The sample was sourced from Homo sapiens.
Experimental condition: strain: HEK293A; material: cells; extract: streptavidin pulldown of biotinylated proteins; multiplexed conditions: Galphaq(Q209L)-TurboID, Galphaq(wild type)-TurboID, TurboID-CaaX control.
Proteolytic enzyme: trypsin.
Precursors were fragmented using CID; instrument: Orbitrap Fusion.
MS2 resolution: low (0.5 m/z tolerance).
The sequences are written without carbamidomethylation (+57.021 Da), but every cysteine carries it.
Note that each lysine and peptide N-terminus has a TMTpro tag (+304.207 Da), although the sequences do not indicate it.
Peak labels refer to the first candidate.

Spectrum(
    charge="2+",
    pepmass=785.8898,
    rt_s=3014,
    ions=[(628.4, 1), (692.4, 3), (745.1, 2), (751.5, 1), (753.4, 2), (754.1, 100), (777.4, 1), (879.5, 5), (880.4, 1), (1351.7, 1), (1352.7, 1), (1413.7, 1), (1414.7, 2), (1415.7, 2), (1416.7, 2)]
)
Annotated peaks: 692.4 y6, 879.5 b5, 880.4 b5 iso1
ID: SCQAQPTTM(+15.99)AR (low, 60%); alternatively other (low, 40%)
Neutral mass: 1569.765 Da